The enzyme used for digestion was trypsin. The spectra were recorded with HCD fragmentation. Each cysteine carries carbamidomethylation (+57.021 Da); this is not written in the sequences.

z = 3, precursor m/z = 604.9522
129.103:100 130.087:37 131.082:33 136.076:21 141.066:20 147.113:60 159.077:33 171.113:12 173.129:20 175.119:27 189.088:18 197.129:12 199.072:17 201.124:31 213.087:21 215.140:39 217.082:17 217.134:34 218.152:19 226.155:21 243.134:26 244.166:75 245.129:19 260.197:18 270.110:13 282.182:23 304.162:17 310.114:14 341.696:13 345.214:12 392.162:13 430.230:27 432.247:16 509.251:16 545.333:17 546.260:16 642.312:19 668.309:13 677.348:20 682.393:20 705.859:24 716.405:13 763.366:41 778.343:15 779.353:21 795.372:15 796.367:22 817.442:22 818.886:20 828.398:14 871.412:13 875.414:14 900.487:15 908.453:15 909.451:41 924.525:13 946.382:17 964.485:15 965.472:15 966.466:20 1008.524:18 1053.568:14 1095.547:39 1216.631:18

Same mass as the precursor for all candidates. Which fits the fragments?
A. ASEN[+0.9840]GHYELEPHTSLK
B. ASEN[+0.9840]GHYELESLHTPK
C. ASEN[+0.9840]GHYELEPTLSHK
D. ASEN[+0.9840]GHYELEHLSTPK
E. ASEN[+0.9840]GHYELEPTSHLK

Selected: D, ASEN[+0.9840]GHYELEHLSTPK. For the b and y ions, the match counts are 12 for A, 13 for B, 11 for C, 15 for D and 12 for E.

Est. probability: 0.99
Fragment assignments: y1-H2O at 129.10, y1-NH3 at 130.09, a2 at 131.08, Imm-Y at 136.08, b2-H2O at 141.07, y1 at 147.11, b2 at 159.08, y2-H2O at 226.16, y2 at 244.17, b3-H2O at 270.11, internal N[+0.9840]GH at 310.11, y6++ at 341.70, y3 at 345.21, y4 at 432.25, y13+++ at 509.25, y5 at 545.33, y11++ at 677.35, y6 at 682.39, y12++ at 705.86, y13++ at 763.37, y14-H2O++ at 818.89, y15++ at 871.41, y8 at 924.53, y9 at 1053.57, y10 at 1216.63